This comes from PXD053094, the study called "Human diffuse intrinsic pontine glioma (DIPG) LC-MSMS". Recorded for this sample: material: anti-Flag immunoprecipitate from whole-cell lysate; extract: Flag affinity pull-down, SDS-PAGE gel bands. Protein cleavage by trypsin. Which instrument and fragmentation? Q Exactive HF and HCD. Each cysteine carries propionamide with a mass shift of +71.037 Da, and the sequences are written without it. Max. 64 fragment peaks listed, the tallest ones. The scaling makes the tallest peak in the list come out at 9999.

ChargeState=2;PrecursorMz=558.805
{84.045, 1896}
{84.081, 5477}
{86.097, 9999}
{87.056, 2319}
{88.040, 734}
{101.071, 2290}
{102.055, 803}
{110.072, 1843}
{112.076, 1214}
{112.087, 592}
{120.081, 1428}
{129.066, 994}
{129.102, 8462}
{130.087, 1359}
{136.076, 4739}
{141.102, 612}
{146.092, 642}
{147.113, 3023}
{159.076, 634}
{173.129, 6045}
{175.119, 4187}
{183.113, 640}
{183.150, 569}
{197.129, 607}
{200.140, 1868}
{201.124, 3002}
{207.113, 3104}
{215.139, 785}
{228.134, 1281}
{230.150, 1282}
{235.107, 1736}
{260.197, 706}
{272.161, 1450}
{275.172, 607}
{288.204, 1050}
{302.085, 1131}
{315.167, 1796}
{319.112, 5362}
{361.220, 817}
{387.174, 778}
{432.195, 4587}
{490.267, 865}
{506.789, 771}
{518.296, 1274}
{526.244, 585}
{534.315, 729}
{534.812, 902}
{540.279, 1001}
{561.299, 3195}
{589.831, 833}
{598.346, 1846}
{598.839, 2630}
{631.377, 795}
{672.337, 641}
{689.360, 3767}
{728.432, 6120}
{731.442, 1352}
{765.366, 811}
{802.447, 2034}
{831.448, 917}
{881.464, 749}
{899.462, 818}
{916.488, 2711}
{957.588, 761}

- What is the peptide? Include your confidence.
  SLNLQAESVR
Confidence: near certain

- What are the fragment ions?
  - 84.045: immonium E-H2O
- 86.097: immonium L/I
- 87.056: immonium N
- 101.071: immonium Q
- 102.055: immonium E
- 112.087: immonium R-NH3
- 173.129: a2
- 175.119: y1
- 183.113: b2-H2O
- 201.124: b2
- 315.167: b3
- 361.220: y3
- 490.267: y4
- 561.299: y5
- 672.337: y6-NH3
- 689.360: y6
- 802.447: y7
- 899.462: y8-NH3
- 916.488: y8

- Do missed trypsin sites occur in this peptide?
  The peptide contains none.